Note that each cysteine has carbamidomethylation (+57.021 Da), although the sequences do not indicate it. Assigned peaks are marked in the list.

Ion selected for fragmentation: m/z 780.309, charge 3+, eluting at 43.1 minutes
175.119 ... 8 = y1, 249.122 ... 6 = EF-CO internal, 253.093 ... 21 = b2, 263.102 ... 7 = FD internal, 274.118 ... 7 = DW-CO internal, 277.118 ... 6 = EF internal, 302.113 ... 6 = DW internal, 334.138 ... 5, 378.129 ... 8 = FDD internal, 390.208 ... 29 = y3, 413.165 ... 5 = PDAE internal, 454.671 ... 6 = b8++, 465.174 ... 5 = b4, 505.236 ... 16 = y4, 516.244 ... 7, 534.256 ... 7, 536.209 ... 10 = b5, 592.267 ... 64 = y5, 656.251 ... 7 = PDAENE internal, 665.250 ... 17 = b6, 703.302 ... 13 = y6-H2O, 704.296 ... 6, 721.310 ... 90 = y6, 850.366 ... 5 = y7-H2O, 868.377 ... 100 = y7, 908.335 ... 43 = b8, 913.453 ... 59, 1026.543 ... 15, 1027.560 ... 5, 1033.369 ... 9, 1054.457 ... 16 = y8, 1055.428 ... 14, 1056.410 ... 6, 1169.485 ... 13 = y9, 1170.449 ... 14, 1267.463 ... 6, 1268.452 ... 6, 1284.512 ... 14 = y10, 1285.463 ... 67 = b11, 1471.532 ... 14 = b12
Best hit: DHPDAENEFDDWFESDSQR
Conf.: almost certain
Calculated mass: 2337.9047 Da | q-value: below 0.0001 | Source protein: L-type lectin-like domain-containing protein (NEZAVI_LOCUS12442, A0A9P0MVE5) | Location: 148-166 | Stretches of unproven order: D1-H2, P3-D4, N7-E8, S17-Q18

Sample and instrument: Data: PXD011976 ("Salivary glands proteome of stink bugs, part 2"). Species sampled: Nezara viridula. The sample: material: salivary glands; sex and stage: mature female; extract: soluble protein extract, trypsin digest. Proteolytic enzyme: trypsin. The instrument in this experiment was Q Exactive Plus.